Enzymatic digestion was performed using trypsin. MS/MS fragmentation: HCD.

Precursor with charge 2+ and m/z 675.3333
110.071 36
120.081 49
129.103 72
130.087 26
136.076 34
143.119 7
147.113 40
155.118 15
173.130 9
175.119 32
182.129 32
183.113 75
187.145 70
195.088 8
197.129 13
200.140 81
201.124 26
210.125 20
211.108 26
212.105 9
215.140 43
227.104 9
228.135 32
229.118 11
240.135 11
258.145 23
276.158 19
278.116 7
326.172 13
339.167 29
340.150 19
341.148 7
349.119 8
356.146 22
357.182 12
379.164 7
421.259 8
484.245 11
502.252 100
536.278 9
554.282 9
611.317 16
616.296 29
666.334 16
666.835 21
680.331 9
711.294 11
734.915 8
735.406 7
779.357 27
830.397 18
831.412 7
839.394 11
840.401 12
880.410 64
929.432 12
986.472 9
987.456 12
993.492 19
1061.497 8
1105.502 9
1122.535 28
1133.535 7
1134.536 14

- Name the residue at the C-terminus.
  It is lysine (K).

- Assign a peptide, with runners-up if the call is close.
  QVEITYNPEEK (firm)

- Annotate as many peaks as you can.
  y1-H2O (129.10), y1-NH3 (130.09), Y immonium (136.08), y1 (147.11), int(IT-CO) (187.15), int(IT-H2O) (197.13), a2 (200.14), int(VE-CO) (201.12), b2-H2O (210.13), b2-NH3 (211.11), int(NP) (212.11), int(IT) (215.14), int(PE) (227.10), b2 (228.14), int(VE) (229.12), y2-H2O (258.15), y2 (276.16), int(YN) (278.12), b3-H2O (339.17), b3-NH3 (340.15), int(NPE) (341.15), int(PEE) (356.15), b3 (357.18), int(TYN) (379.16), y4-H2O (484.25), y4 (502.25), b5-NH3 (554.28), y5 (616.30), precursor-H2O++ (666.33), precursor-H2O++ isotope (666.84), y6 (779.36), y7 (880.41), y8 (993.49), y9-NH3 (1105.50), y9 (1122.54)

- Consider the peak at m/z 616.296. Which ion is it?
  The annotation at m/z 616.296 is y5, which stands for the last 5 residues (NPEEK), charge 1+.